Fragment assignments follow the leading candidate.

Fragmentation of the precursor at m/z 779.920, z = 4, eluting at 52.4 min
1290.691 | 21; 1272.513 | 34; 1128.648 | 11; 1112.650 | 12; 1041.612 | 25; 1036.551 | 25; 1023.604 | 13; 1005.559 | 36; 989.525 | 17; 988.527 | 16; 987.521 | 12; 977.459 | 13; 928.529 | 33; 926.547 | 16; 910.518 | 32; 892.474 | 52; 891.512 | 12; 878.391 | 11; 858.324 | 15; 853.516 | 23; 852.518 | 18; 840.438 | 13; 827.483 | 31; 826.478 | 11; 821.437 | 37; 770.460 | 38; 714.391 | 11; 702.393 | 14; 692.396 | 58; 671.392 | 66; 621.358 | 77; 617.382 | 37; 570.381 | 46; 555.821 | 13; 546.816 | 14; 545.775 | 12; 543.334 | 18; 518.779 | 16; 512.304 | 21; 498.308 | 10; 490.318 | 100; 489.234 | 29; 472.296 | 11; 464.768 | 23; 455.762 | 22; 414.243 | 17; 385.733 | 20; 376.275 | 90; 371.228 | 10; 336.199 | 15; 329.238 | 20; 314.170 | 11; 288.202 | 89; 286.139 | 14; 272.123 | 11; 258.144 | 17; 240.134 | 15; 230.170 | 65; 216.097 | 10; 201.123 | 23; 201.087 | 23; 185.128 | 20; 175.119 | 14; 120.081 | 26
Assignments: 185.128 -> int. IA; 201.087 -> int. AE; 201.123 -> int. IS; 230.170 -> whole tag; 240.134 -> int. VGT-H2O; 258.144 -> int. VGT; 272.123 -> int. AEA; 314.170 -> int. IAE; 371.228 -> int. VGTI; 376.275 -> y1; 472.296 -> b2; 490.318 -> y2; 543.334 -> b3; 621.358 -> y3; 671.392 -> b4; 692.396 -> y4; 770.460 -> b5; 821.437 -> y5; 827.483 -> b6; 892.474 -> y6; 910.518 -> b7-H2O; 928.529 -> b7; 988.527 -> y7-NH3; 989.525 -> y7-NH3+i; 1005.559 -> y7; 1023.604 -> b8-H2O; 1041.612 -> b8; 1128.648 -> b9
What it could be:
1. [+229.1629]-EIAQVGTISANNDATIGNIIAEAMNK[+229.1629]	very high, 99%
Modifications: a TMT 6/10/11-plex tag on the N-terminus and a TMT 6/10/11-plex tag on K26
Molecular formula: C127[13C]8H228N34[15N]2O45S
Matched intensity: 57%
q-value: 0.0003
Source protein: Chaperonin GroEL (groL, A0A6P1ZMB9)
Taxon: Oceanidesulfovibrio marinus
Residues whose order the peaks leave open: E1-I2, A10-I19

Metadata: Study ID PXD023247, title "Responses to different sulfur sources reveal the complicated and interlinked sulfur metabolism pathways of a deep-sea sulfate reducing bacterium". The sample is from Oceanidesulfovibrio marinus. Sample details: run type: fraction series; strain: CS1; material: cells. Protein cleavage by trypsin. These are HCD spectra acquired on Q Exactive Plus.